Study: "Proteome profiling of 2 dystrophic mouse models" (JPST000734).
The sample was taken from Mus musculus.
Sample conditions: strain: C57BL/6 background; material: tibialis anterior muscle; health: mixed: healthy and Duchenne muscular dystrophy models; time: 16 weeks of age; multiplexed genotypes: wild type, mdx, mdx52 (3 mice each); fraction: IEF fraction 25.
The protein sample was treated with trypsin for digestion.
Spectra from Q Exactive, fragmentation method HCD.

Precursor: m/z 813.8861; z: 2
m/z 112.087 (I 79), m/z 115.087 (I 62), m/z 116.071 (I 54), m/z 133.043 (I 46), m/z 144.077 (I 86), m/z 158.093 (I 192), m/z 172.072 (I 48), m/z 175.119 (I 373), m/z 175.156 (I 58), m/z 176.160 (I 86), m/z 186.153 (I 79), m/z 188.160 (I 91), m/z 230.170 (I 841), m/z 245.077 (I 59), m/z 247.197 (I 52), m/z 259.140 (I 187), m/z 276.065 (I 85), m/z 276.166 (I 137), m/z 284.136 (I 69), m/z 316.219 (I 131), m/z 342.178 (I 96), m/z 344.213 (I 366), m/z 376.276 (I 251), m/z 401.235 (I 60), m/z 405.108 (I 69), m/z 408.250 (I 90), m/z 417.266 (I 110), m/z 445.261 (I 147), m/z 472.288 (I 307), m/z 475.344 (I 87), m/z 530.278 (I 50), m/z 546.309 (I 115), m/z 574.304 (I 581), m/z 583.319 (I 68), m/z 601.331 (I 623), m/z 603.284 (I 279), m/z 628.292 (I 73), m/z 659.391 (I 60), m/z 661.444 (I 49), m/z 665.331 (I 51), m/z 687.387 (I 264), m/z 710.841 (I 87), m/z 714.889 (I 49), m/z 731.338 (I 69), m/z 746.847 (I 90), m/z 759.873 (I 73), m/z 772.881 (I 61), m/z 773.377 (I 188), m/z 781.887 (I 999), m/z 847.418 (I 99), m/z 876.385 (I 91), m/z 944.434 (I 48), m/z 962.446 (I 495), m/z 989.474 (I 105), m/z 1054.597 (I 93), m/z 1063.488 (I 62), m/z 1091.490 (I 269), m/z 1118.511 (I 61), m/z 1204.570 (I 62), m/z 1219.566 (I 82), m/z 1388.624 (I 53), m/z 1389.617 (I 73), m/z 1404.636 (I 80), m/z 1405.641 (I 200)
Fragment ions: 175.119 -> y1 +R; 276.166 -> y2 +T; 665.331 -> y5 +ELM(ox); 344.213 -> b1 +(tmt)-N; 445.261 -> b2 +T; 574.304 -> b3 +E; 687.387 -> b4 +I; 847.418 -> b5 +C(cam); 962.446 -> b6 +D; 1091.490 -> b7 +E; 1204.570 -> b8 +L; 158.093 -> y1-NH3; 259.140 -> y2-NH3; 472.288 -> y4-CH4SO; 601.331 -> y5-CH4SO; 876.385 -> y7-CH4SO; 989.474 -> y8-CH4SO; 1118.511 -> y9-CH4SO; 1219.566 -> y10-CH4SO; 944.434 -> b6-H2O; 316.219 -> a1; 417.266 -> a2; 546.309 -> a3; 659.391 -> a4; 1063.488 -> a7; 781.887 -> precursor-CH4SO++; 405.108 -> internal C(cam)DE; 112.087 -> imm. R-NH3; 133.043 -> imm. C(cam); 230.170 -> tag ion
Proposed sequence: (tmt)-NTEIC(cam)DELM(ox)TR
ID confidence: 99%
Other candidates: nothing close
Mods: a TMT 6/10/11-plex tag on the N-terminus, carbamidomethylation on C5 and oxidation on M9; Calculated mass: 1625.7592 Da; Precursor mass error: -1.0 ppm; Backbone bonds with an ion: 10 of 10; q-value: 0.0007; Residues whose order the peaks leave open: none